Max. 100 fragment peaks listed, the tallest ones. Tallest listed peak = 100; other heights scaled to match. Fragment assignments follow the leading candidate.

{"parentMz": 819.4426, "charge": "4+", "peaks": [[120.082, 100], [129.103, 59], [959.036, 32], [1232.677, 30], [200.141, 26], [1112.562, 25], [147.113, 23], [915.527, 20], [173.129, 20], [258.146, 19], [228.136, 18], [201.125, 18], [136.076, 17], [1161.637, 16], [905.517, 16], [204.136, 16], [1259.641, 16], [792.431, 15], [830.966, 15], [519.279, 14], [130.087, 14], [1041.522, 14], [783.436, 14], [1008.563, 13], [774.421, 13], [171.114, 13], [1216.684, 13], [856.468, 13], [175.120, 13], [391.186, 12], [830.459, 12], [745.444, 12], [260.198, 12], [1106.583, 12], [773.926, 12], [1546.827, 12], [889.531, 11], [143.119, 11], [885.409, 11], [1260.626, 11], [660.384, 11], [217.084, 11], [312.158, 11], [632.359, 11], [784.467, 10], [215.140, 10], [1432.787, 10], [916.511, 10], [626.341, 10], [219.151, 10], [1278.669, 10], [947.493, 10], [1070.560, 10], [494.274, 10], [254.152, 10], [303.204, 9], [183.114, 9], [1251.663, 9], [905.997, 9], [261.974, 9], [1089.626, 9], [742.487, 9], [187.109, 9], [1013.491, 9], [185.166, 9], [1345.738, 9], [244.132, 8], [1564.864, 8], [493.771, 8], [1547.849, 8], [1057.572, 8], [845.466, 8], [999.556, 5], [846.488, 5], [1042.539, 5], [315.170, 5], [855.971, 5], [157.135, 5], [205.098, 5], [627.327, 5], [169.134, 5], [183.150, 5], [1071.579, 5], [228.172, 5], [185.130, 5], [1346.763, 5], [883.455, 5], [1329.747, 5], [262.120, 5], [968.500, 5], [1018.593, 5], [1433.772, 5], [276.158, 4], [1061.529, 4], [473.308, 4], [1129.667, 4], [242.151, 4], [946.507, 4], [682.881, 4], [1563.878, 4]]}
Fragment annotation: [(147.113, "y1 +K"), (276.158, "y2 +E"), (391.186, "y3 +D"), (519.279, "y4 +K"), (632.359, "y5 +L"), (745.444, "y6 +L"), (846.488, "y7 +T"), (1161.637, "y10 +SDL"), (1232.677, "y11 +A"), (1345.738, "y12 +L"), (1432.787, "y13 +S"), (1546.827, "y14 +N"), (773.926, "y14 2+"), (830.459, "y15 2+ +L"), (915.527, "y17 2+ +GL"), (959.036, "y18 2+ +S"), (1008.563, "y19 2+ +V"), (845.466, "y25 3+"), (228.172, "b2 +VK"), (1041.522, "b11"), (1112.562, "b12 +A"), (1259.641, "b13 +F"), (1057.572, "b22 2+"), (129.103, "y1-H2O"), (130.087, "y1-NH3"), (258.146, "y2-H2O"), (999.556, "y19-H2O 2+"), (204.136, "b4-NH3 2+"), (855.971, "b18-H2O 2+"), (1433.772, "b29-H2O 2+"), (143.119, "int GL-CO"), (157.135, "int LA-CO"), (171.114, "int GL"), (173.129, "int SL-CO"), (183.114, "int SL-H2O"), (185.130, "int LA"), (187.109, "int VS"), (200.141, "int LN-CO"), (201.125, "int SL"), (215.140, "int LT"), (217.084, "int DT"), (228.136, "int LN"), (244.132, "int KD"), (312.158, "int PVD"), (315.170, "int LNS"), (120.082, "Imm-F"), (774.421, "y14 2+ 13C"), (830.966, "y15 2+ 13C")]
Ranked matches:
#1 VKPVDTTGAGDAFVSGLLNSLASDLTLLKDEK - 99%
Chemical formula: C144H240N36O50; Theoretical neutral mass: 3273.7344 Da; Error: +2.1 ppm; Share of listed intensity explained: 63%; Bonds covered: 20 of 31; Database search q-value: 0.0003; Source protein: Probable fructokinase-7 (At5g51830, Q9FLH8); Stretches of unproven order: V1-K2, P3-T7, G8-D11, G16-L17, S23-L25

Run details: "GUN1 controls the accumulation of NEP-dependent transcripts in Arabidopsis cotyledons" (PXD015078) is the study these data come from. Organism(s): Arabidopsis thaliana. Conditions of this sample: strain: Col-0; genotype: wild type; material: seedlings (cotyledons); treatment: none (no lincomycin); time: 6 days after sowing; extract: soluble protein fraction. Protease: trypsin. The mass spectrometer was Q Exactive.